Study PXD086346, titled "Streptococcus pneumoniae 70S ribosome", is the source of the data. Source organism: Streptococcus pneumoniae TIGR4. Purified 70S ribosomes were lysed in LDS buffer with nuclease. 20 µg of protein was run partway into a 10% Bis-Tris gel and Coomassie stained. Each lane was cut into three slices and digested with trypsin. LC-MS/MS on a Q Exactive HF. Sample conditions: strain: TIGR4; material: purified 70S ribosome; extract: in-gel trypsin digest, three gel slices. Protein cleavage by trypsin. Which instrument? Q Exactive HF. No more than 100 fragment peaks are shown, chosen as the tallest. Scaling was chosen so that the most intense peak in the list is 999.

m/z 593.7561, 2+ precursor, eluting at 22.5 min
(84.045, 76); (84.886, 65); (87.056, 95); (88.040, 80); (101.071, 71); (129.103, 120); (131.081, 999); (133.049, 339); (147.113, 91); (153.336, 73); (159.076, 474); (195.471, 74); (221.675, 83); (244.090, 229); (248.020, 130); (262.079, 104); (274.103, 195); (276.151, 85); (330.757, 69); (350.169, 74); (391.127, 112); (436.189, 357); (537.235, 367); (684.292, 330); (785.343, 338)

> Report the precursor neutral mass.
1185.498 Da. Working: subtract the proton mass 1.00728 from the m/z, then multiply by 2.

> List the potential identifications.
SADQTFTC(+57.02)EK (confident)

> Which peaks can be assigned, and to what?
84.045 = immonium E-H2O, 88.040 = immonium D, 101.071 = immonium Q, 129.103 = y1-H2O, 131.081 = a2, 147.113 = y1, 159.076 = b2, 244.090 = int(DQ), 274.103 = b3, 276.151 = y2, 350.169 = int(TFT), 391.127 = int(TC(+57.02)E), 436.189 = y3, 537.235 = y4, 684.292 = y5, 785.343 = y6